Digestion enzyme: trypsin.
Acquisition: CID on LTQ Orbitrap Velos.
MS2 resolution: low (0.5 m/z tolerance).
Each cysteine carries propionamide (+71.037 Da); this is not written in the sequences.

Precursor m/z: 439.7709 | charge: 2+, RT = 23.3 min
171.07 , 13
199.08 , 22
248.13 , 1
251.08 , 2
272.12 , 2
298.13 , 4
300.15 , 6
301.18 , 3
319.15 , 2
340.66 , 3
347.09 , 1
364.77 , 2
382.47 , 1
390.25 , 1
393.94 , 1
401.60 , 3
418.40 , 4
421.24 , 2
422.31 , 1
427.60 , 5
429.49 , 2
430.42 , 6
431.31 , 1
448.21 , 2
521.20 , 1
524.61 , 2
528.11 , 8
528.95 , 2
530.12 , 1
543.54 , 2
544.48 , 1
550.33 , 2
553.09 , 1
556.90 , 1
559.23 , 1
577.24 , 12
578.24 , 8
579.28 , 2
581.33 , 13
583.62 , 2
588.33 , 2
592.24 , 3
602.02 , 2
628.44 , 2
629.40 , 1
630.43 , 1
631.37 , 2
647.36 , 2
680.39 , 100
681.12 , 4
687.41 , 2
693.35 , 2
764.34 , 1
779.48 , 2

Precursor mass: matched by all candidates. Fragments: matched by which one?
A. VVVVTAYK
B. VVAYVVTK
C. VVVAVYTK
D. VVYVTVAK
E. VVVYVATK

Answer: E
Matched b and y ions per candidate: 7 for A, 8 for B, 9 for C, 6 for D and 11 for E.

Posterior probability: 99%
Explained peaks: {"418.40": "y4", "581.33": "y5", "680.39": "y6", "340.66": "y6++", "779.48": "y7", "199.08": "b2", "298.13": "b3", "171.07": "a2"}